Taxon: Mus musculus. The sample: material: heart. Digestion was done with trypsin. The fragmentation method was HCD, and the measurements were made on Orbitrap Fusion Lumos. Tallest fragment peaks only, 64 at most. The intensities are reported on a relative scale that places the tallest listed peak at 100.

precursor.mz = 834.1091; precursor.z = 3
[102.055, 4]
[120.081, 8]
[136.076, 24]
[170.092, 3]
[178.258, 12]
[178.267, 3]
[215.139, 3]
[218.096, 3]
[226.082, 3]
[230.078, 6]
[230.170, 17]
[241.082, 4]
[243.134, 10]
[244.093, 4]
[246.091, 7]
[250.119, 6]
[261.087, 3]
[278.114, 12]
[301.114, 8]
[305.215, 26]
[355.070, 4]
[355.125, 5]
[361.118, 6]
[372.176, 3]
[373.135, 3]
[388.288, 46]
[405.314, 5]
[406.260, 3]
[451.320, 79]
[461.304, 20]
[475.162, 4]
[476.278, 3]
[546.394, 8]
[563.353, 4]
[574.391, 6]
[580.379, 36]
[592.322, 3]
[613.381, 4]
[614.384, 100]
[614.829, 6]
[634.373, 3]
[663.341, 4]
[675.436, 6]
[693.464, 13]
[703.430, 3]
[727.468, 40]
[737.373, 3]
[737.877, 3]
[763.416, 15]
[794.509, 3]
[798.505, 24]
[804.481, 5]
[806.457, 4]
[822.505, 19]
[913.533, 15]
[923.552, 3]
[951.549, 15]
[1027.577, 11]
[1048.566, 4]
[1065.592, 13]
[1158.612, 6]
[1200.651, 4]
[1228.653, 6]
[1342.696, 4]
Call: FK[TMTpro]LEENYNMNDALYK[TMTpro]
P(correct): 99%
Next best: none
Mods: a TMTpro tag on K2 and a TMTpro tag on K15
Calculated monoisotopic mass: 2499.2965 Da
Intensity explained: 78%
Bond coverage: 13 of 14
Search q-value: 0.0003
Measured neutral mass: 2499.305 Da
Order not fixed by the main ion series: F1-K2
Explained peaks: immonium E 102.055, immonium F 120.081, immonium Y 136.076, int LE-CO 215.139, int NM-CO 218.096, int EN-H2O 226.082, int ND 230.078, int LE 243.134, int EN 244.093, int NM 246.091, int NY-CO 250.119, int NY 278.114, int NDA 301.114, cleaved tag 305.215, int EEN-H2O 355.125, int MND 361.118, int LEE 372.176, int EEN 373.135, y1 451.320, int NMND 475.162, b5 2+ 476.278, int K[TMTpro]L 546.394, b2-NH3 563.353, b2 580.379, y2 614.384, b7 2+ 614.829, b8-NH3 2+ 663.341, int K[TMTpro]LE 675.436, b3 693.464, y3 727.468, b9 2+ 737.373, b9 2+ iso1 737.877, a4 794.509, y4 798.505, int K[TMTpro]LEE 804.481, b4 822.505, y5 913.533, a5 923.552, b5 951.549, y6 1027.577, b6-NH3 1048.566, b6 1065.592, y7 1158.612, b7 1228.653, b8 1342.696